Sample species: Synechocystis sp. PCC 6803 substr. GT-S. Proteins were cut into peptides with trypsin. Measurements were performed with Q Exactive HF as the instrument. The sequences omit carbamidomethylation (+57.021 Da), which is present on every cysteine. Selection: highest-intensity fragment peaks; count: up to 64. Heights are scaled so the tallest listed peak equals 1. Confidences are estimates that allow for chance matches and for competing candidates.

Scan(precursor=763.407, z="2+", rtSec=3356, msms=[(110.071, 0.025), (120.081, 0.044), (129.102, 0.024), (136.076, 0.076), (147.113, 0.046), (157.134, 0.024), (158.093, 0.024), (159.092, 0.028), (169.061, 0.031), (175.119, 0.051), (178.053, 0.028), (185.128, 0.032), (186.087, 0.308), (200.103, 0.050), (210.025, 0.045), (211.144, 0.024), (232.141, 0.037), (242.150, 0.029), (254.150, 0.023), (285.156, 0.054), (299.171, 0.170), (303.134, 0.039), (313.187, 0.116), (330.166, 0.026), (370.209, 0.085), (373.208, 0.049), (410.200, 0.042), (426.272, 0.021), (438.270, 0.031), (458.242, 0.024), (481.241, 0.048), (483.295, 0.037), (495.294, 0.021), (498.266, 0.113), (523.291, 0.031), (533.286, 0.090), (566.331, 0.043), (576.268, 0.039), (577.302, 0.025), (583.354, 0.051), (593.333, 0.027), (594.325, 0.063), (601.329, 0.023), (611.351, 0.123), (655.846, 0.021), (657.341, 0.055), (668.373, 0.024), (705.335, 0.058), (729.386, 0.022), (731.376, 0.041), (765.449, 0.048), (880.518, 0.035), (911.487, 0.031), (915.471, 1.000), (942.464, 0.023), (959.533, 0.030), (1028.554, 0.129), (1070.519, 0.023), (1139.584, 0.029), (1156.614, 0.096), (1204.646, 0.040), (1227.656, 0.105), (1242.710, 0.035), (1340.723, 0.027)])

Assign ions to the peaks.
157.134 int(IA-CO)
158.093 a2
169.061 b2-NH3
175.119 y1
185.128 int(IA)
186.087 b2
200.103 int(AQ)
211.144 int(IP)
232.141 y2
242.150 int(QI)
299.171 b3
313.187 int(QIA)
370.209 b4
426.272 int(IAQI)
458.242 y9 2+
481.241 b5-NH3
498.266 b5
533.286 y5
583.354 a6
594.325 b6-NH3
611.351 b6
705.335 y7
915.471 y9
1028.554 y10
1139.584 y11-NH3
1156.614 y11
1227.656 y12

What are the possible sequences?
1) GQIAQIPIGDAMVGR | 99%

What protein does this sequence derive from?
ATP synthase subunit alpha (atpA, P27179), residues 93 to 107.

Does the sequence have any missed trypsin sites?
None.